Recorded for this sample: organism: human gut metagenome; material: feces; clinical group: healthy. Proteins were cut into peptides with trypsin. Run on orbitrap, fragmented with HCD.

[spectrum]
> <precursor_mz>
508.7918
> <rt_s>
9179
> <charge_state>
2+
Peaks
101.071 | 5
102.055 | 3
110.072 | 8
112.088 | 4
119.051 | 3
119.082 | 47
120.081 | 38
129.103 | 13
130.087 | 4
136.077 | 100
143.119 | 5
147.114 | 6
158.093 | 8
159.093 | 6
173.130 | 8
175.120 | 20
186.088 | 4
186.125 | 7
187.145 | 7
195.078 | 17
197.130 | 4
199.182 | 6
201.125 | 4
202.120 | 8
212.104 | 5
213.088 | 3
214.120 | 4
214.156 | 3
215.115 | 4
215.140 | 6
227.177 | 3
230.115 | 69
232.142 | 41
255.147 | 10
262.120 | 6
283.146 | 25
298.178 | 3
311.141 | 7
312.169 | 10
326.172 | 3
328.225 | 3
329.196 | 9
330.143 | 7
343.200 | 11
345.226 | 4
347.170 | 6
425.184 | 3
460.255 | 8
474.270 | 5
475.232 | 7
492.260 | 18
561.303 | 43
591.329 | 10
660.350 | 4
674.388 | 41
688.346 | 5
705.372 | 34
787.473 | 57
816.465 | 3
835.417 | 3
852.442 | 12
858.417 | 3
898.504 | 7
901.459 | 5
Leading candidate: TQLITIDGR - confident
Mods: none
Molecular formula: C43H77N13O15
Explained intensity: 45%
Labelled peaks: 101.071 = imm(Q); 112.088 = imm(R-NH3); 158.093 = y1-NH3; 175.120 = y1; 187.145 = internal IT-CO; 197.130 = internal IT-H2O; 199.182 = internal LI-CO; 202.120 = a2; 212.104 = b2-H2O; 213.088 = b2-NH3; 215.115 = y2-NH3; 215.140 = internal IT; 227.177 = internal LI; 230.115 = b2; 232.142 = y2; 326.172 = b3-NH3; 328.225 = internal LIT; 330.143 = y3-NH3; 343.200 = b3; 347.170 = y3; 460.255 = y4; 561.303 = y5; 674.388 = y6; 787.473 = y7; 898.504 = y8-NH3
Apparently also in the isolation window: YFNVYGPR (2+), giving 311.141 = b2; 329.196 = y3; 425.184 = b3; 492.260 = y4; 591.329 = y5; 705.372 = y6; 852.442 = y7